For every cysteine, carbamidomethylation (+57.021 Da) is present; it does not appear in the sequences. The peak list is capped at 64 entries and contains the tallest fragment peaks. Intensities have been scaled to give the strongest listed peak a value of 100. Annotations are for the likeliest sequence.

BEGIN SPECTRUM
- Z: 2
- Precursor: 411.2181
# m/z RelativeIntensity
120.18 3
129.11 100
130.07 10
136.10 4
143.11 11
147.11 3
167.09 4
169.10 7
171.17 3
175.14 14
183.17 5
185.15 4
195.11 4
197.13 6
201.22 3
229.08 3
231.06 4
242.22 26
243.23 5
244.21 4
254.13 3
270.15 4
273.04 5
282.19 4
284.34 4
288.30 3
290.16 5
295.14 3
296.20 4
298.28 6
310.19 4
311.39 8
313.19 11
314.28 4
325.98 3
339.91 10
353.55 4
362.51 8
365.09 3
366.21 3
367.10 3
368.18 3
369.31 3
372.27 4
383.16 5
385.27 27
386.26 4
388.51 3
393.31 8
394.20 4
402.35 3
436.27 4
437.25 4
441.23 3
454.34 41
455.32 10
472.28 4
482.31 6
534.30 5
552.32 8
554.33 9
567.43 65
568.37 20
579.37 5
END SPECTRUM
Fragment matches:
175.14 → y1 +R
288.30 → y2 +L
385.27 → y3 +P
552.32 → y4 +S[+79.9663]
437.25 → b4
454.34 → y4-98
567.43 → y5-98
436.27 → b5-98
129.11 → a2
242.22 → a3
386.26 → y3 M+1
455.32 → y4-98 M+1
568.37 → y5-98 M+1
Top hit: VGIS[+79.9663]PLR
Probability: 0.70
Lower-ranked matches: GVIS[+79.9663]IPR - 0.15
More than one peptide fits the precursor and some of the fragments.

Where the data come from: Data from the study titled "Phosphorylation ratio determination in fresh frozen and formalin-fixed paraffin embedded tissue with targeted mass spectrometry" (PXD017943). The sample is from Homo sapiens. Sample conditions: material: fresh frozen brain tissue; clinical group: normal brain. Tandem mass spectra were obtained on Orbitrap Fusion Lumos. Fragments were measured at unit resolution, so match them within 0.5 m/z.